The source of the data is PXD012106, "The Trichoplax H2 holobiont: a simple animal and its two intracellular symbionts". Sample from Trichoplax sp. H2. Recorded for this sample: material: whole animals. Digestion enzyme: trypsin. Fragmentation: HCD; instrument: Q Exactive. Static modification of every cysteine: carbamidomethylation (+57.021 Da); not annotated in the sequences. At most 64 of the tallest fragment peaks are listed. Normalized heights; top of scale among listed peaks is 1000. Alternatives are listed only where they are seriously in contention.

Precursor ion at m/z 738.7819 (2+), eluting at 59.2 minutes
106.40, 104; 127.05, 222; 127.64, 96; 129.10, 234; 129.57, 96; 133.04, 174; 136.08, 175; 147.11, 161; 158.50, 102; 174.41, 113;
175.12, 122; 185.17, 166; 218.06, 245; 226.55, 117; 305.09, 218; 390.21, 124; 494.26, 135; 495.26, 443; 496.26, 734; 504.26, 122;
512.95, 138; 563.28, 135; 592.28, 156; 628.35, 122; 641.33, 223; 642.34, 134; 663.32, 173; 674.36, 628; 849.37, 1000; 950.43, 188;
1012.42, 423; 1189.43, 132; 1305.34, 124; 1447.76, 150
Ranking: {"CGSCYGAENAEMK": "99%"}
Molecular formula: C57H89N17O23S3 | Error: +0.9 ppm | Cleavages seen: 6 of 12 | Protein: Endoplasmic reticulum-Golgi intermediate compartment protein 3 (TRIADDRAFT_37998, B3S2A1) | Position in protein: 129-141 | Measured neutral mass: 1475.549 Da | Order not fixed by the main ion series: C1-G2, G6-E8, N9-M12
Matched peaks:
  147.11 y1
  592.28 y5
  849.37 y8
  1012.42 y9
  218.06 b2
  305.09 b3
  129.10 y1-18
  133.04 a1
  136.08 immonium Y